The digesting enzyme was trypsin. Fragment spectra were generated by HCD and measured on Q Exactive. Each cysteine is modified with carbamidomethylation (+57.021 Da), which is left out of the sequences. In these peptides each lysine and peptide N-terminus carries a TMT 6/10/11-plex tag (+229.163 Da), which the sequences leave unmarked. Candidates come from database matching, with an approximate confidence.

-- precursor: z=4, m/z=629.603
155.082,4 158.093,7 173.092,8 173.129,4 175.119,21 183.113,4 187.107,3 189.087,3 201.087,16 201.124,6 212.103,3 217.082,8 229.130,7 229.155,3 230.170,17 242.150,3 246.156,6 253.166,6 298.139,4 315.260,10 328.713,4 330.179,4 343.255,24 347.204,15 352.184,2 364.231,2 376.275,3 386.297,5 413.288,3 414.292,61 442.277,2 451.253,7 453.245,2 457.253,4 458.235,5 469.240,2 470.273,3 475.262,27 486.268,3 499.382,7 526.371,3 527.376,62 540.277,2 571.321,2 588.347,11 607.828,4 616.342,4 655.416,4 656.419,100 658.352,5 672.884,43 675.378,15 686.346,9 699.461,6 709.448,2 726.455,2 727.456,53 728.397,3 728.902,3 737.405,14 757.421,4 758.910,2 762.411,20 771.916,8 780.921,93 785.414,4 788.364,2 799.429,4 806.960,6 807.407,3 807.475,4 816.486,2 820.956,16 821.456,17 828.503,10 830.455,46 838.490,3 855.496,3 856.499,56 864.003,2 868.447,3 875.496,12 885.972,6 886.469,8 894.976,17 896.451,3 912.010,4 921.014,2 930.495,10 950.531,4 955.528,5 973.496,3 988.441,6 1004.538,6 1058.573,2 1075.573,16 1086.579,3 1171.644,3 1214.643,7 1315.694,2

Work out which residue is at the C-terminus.
Arginine (R).

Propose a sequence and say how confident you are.
LALEAEVSELRAELSSLQTAR
Probability correct: 0.99

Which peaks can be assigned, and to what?
m/z 155.082: internal TA-H2O
m/z 158.093: y1-NH3
m/z 173.092: internal TA
m/z 173.129: internal LS-CO
m/z 175.119: y1
m/z 183.113: internal LS-H2O
m/z 187.107: internal VS
m/z 189.087: internal SE-CO
m/z 201.087: internal EA
m/z 201.124: internal LS
m/z 217.082: internal SE
m/z 229.130: y2-NH3
m/z 230.170: whole tag
m/z 242.150: internal LQ
m/z 246.156: y2
m/z 315.260: a1
m/z 330.179: y3-NH3
m/z 343.255: b1
m/z 347.204: y3
m/z 386.297: a2
m/z 414.292: b2
m/z 457.253: y4-H2O
m/z 458.235: y4-NH3
m/z 470.273: internal ELRA
m/z 475.262: y4
m/z 486.268: internal SELR
m/z 499.382: a3
m/z 527.376: b3
m/z 571.321: y5-NH3
m/z 588.347: y5
m/z 607.828: y11-NH3^2
m/z 616.342: y11^2
m/z 656.419: b4
m/z 658.352: y6-NH3
m/z 672.884: y12^2
m/z 675.378: y6
m/z 699.461: a5
m/z 709.448: b5-H2O
m/z 727.456: b5
m/z 728.397: y13-H2O^2
m/z 728.902: y13-H2O^2 isotope
m/z 737.405: y13^2
m/z 762.411: y7
m/z 771.916: y14-H2O^2
m/z 780.921: y14^2
m/z 820.956: b13^2
m/z 821.456: y15-H2O^2
m/z 828.503: a6
m/z 830.455: y15^2
m/z 838.490: b6-H2O
m/z 856.499: b6
m/z 875.496: y8
m/z 885.972: y16-H2O^2
m/z 886.469: y16-NH3^2
m/z 894.976: y16^2
m/z 912.010: b15-H2O^2
m/z 921.014: b15^2
m/z 930.495: y17^2
m/z 955.528: b16-H2O^2
m/z 1004.538: y9
m/z 1075.573: y10
m/z 1171.644: b9
m/z 1214.643: y11-NH3

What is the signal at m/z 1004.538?
The peak at m/z 1004.538 is y9: the last 9 residues (ELSSLQTAR), charge 1+.

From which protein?
Myosin-14 (MYH14, Q7Z406), residues 1244 to 1264.

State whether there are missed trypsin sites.
Yes: after R11 (1 in all).